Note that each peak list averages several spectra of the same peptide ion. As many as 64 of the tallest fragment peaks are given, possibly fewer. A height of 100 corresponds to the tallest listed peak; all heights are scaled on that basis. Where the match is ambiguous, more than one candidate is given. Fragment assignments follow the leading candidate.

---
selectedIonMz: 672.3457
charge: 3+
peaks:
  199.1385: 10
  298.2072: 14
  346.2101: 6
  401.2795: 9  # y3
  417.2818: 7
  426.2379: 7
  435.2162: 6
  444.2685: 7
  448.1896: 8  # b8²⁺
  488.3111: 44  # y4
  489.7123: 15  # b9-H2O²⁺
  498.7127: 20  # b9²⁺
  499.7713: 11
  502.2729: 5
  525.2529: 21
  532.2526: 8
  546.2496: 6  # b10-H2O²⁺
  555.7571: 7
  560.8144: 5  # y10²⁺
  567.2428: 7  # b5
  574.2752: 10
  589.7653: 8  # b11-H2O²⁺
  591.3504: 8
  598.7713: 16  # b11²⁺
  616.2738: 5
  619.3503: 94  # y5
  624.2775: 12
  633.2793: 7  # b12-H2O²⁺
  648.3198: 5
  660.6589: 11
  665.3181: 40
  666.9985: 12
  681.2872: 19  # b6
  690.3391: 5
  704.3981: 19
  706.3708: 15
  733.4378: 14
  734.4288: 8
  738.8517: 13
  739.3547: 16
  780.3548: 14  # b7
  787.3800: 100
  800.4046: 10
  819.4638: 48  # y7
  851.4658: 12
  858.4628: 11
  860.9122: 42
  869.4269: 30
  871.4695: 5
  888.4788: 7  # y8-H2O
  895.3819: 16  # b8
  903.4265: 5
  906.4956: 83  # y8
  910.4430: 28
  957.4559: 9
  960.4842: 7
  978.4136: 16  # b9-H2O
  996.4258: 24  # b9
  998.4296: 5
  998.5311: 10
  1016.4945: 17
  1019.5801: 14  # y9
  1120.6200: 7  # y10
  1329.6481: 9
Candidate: LDHSNNVDTLSSIMSLIR [almost certain]
Mods: none | Chemical formula: C84H143N25O30S | Monoisotopic mass: 2014.0153 Da | Cleavages seen: 10 of 17

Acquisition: The material is from Zea mays. Precursors were fragmented using CID.